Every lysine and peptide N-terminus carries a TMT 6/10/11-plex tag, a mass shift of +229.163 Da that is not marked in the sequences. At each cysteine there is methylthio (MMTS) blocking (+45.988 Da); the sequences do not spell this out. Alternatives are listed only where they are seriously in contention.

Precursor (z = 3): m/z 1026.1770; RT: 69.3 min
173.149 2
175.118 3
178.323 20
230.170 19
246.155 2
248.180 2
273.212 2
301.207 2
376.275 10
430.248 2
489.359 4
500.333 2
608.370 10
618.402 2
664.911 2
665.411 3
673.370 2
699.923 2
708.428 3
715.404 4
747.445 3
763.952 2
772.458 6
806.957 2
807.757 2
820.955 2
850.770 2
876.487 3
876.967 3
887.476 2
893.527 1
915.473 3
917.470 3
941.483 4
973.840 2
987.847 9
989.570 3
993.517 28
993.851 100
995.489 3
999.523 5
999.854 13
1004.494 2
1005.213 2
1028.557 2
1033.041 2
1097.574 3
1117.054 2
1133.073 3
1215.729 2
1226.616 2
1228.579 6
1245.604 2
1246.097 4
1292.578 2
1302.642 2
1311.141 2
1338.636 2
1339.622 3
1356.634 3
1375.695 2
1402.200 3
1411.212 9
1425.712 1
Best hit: AEERAELS(+79.97)EGKCAELEEELK (secure)
Mass error: -0.7 ppm
Share of listed intensity explained: 30%
Protein: Tropomyosin alpha-1 chain (Tpm1, P58771)
Position in protein: 179-198
Peak annotations:
- y1, 376.275
- y2, 489.359
- y3, 618.402
- y4, 747.445
- y5, 876.487
- y6, 989.570
- y9, 1338.636
- y11^2, 876.967
- y12^2, 941.483
- b1, 301.207
- b2, 430.248
- b6, 915.473
- b7, 1028.557
- b8-H3PO4, 1097.574
- b9-H3PO4, 1226.616
- b11-H3PO4^2, 820.955
- b14-H3PO4^2, 995.489
- b18-H3PO4^2, 1245.604
- a1, 273.212
- a6, 887.476
- prec-H3PO4^3, 993.517
- tag ion, 230.170
- b18-H3PO4^2 isotope, 1246.097

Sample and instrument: The sample was obtained from Mus musculus. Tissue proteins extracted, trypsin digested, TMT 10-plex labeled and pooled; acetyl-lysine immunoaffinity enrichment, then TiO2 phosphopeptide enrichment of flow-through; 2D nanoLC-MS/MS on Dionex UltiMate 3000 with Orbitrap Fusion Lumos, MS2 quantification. Recorded for this sample: strain: C57BL/6J; material: quadriceps muscle; extract: TiO2 phosphopeptide enrichment (acetyl-lysine flow-through); sex: female; mixed groups: young, aged, aged + Corylin, pooled reference. The proteins had been digested by trypsin. The data come from Orbitrap Fusion Lumos.